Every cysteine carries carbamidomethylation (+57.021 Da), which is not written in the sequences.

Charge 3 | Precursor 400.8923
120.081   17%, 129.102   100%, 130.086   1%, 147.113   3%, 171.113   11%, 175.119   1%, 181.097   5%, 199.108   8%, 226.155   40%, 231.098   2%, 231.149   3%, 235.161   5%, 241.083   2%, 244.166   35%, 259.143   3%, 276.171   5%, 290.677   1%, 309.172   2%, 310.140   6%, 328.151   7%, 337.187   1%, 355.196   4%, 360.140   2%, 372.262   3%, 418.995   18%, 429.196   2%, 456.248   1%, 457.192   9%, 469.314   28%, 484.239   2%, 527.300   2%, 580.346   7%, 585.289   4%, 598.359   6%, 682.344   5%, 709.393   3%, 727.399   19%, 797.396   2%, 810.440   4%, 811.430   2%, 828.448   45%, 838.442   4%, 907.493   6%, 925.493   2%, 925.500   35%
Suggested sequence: FKPTEEPKPK
ID confidence: confident, 99%
Mods: none
Formula: C56H89N13O16
Mass error: +0.0 ppm
Explained intensity: 91%
Cleavages seen: 9 of 9
Protein match: NADH dehydrogenase [ubiquinone] 1 alpha subcomplex subunit 6 (LOC113498553, A0A7E5W297)
Location: 104-113
Taxon: Trichoplusia ni
Specificity: one end was not made by the enzyme
Order not fixed by the main ion series: none
Assigned peaks: 129.102 = y1-H2O; 828.448 = y7; 226.155 = y2-H2O; 925.500 = y8; 244.166 = y2; 469.314 = y4; 727.399 = y6; 120.081 = imm F; 171.113 = internal PT-CO; 457.192 = internal PTEE; 199.108 = internal PT; 328.151 = internal PTE; 580.346 = y5-H2O; 310.140 = internal PTE-H2O; 907.493 = y8-H2O; 598.359 = y5; 682.344 = internal PTEEPK; 235.161 = y4 2+; 276.171 = b2; 181.097 = internal PT-H2O; 810.440 = y7-H2O; 355.196 = y6-H2O 2+; 372.262 = y3; 147.113 = y1; 709.393 = y6-H2O; 259.143 = b2-NH3; 484.239 = internal EEPK; 231.098 = internal TE; 309.172 = y8 3+; 527.300 = y9 2+; 360.140 = internal TEE; 130.086 = y1-NH3; 290.677 = y5-H2O 2+; 456.248 = internal KPTE

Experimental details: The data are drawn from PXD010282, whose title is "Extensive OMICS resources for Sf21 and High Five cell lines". Species in the dataset: Spodoptera frugiperda and Trichoplusia ni. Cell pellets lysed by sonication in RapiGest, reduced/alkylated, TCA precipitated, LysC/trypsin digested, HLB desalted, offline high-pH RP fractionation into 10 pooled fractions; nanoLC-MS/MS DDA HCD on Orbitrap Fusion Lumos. Sample conditions: strain: High Five; material: cells; extract: tryptic peptides, high pH reversed-phase prefractionated; method: MaxQuant Andromeda peak list, HCD FTMS. The digestion used trypsin. The software merged each recognised isotope cluster into one peak at charge 1.